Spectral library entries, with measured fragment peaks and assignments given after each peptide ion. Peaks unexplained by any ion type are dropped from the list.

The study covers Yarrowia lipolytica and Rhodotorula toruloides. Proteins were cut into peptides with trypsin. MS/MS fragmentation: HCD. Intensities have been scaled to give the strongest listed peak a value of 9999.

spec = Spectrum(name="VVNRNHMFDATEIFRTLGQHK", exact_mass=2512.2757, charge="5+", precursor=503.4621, peaks=[(110.070, 1738, "H immonium"), (120.080, 963, "F immonium"), (129.101, 639, "y1-18"), (147.112, 764, "y1"), (171.148, 739, "a2"), (284.169, 537, "y2"), (360.698, 1448, "b6^2+"), (367.217, 502, "y9^3+"), (426.217, 1868, "b7^2+"), (484.772, 650, "y8-18^2+"), (493.779, 5950, "y8^2+"), (499.753, 1059, "b8^2+"), (499.858, 593, "p-18^5+"), (541.314, 798, "y9-18^2+"), (541.802, 622, "y9-17^2+"), (548.753, 944, "b9-17^2+"), (550.320, 7210, "y9^2+"), (557.265, 9999, "b9^2+"), (592.784, 5167, "b10^2+"), (605.836, 2630, "y10-18^2+"), (614.842, 6454, "y10^2+"), (634.304, 3769, "b11-18^2+"), (643.310, 1497, "b11^2+"), (656.359, 571, "y11-18^2+"), (665.365, 1326, "y11^2+"), (698.824, 975, "b12-18^2+"), (700.884, 589, "y12^2+"), (707.829, 1807, "b12^2+"), (720.390, 1685, "b6")])
How sure: near certain

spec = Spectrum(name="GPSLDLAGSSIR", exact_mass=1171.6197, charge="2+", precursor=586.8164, peaks=[(127.086, 1857, "a2"), (155.081, 1523, "b2"), (173.128, 549, "internal SL-28"), (175.118, 720, "y1"), (201.123, 509, "internal SL"), (224.103, 1135, "b3-18"), (242.113, 2632, "b3"), (327.203, 1598, "a4"), (337.187, 1423, "b4-18"), (355.197, 517, "b4"), (375.233, 482, "y3"), (413.204, 415, "internal PSLD"), (452.215, 998, "b5-18"), (462.266, 581, "y4"), (470.225, 1496, "b5"), (500.775, 428, "y10-18^2+"), (519.289, 5082, "y5"), (555.315, 571, "a6"), (558.307, 1235, "y11^2+"), (565.298, 392, "b6-18"), (577.811, 1708, "p-18^2+"), (583.307, 685, "b6"), (590.327, 6474, "y6"), (636.334, 406, "b7-18"), (654.347, 735, "b7"), (703.410, 4702, "y7"), (818.437, 9999, "y8"), (931.521, 2776, "y9"), (1018.553, 3930, "y10")])
How sure: near certain

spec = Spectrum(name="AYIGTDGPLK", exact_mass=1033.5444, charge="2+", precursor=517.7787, peaks=[(129.102, 739, "y1-18"), (130.086, 515, "y1-17"), (136.075, 2795, "Y immonium"), (147.112, 1293, "y1"), (171.112, 207, "internal IG"), (207.112, 7596, "a2"), (235.107, 4461, "b2"), (249.160, 433, "internal YI-28"), (260.196, 391, "y2"), (277.154, 240, "internal YI"), (348.192, 432, "b3"), (357.250, 262, "y3"), (391.723, 795, "y8-18^2+"), (400.729, 1107, "y8^2+"), (414.270, 1419, "y4"), (482.260, 236, "y9^2+"), (529.297, 605, "y5"), (630.344, 1076, "y6"), (669.356, 777, "y7-18"), (687.366, 9999, "y7"), (782.439, 755, "y8-18"), (800.449, 9368, "y8"), (963.511, 281, "y9")])
How sure: near certain